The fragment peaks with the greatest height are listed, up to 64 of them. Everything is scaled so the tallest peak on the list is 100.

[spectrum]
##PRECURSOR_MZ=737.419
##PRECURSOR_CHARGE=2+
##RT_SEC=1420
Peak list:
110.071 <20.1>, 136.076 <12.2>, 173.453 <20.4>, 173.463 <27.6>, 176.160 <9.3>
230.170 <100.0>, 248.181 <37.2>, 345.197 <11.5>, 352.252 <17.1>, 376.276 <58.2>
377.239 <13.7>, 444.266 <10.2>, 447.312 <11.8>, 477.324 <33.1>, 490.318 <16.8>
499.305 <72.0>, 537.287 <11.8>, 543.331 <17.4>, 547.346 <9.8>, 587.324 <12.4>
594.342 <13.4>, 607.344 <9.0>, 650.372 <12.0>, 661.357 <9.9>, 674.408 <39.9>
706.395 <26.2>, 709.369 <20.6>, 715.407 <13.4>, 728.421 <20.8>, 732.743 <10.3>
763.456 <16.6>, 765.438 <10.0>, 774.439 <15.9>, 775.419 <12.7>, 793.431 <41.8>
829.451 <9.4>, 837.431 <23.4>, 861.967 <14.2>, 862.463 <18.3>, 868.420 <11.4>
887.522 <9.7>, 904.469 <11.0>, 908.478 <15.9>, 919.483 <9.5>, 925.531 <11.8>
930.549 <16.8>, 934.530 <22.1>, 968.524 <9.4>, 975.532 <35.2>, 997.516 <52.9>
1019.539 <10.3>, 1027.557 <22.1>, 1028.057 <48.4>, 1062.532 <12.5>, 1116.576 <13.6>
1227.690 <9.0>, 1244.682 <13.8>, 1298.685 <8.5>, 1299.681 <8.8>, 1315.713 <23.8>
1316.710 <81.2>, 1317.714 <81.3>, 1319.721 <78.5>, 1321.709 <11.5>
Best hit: [+229.1629]-SGYLLPDTK[+229.1629] plus a sodium ion in place of a proton (+21.982 Da), site not determined, low
Assigned peaks:
136.076  Imm-Y
230.170  cleaved tag
376.276  y1
477.324  y2
537.287  b3
650.372  b4
728.421  precursor-H2O++
763.456  b5
997.516  b7

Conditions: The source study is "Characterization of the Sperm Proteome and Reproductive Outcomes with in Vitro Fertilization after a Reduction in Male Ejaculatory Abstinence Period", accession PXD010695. Material from Homo sapiens was analysed. Conditions of this sample: material: sperm from semen; clinical group: normal. The proteins had been digested by trypsin. Instrument and fragmentation method: Orbitrap Fusion, HCD.